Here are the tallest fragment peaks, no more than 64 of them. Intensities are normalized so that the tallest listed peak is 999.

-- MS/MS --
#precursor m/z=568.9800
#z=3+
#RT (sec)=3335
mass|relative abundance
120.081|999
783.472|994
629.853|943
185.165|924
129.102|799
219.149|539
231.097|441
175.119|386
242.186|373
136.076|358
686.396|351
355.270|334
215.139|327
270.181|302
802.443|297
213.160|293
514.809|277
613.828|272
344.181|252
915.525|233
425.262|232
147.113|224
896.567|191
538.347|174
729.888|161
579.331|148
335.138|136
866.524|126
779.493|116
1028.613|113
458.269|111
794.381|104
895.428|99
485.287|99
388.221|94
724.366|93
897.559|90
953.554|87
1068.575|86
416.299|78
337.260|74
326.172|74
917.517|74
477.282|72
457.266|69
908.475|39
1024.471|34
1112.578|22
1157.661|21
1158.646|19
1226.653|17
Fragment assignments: 802.443 (y6+), 915.525 (y7+), 458.269 (y7++), 1028.613 (y8+), 514.809 (y8++), 1157.661 (y9+), 579.331 (y9++), 215.139 (b2+), 344.181 (b3+), 629.853 (b11++), 326.172 (b3-H2O+), 120.081 (F immonium)
Top candidate: TIEGFEILVQKEWI
Confidence in the match: confident
Lower-ranked matches: nothing close
Mods: none | Precursor error: +2.8 ppm | Explained intensity: 30% | Bond coverage: 7 of 13 | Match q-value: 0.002 | From protein: Myotubularin (Mtm1, Q9Z2C5) | Protein positions: 399-412 | Measured neutral mass: 1703.918 Da | Peptide ends: one end was not made by the enzyme | Order not shown by the fragments: T1-I2, G4-F5, V9-K11, E12-I14

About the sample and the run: The sample was prepared from Mus musculus. Conditions of this sample: material: nuclear extract; extract: GFP-trap immunoprecipitate. Protease: trypsin. Acquisition details: instrument Q Exactive HF-X, fragmentation HCD.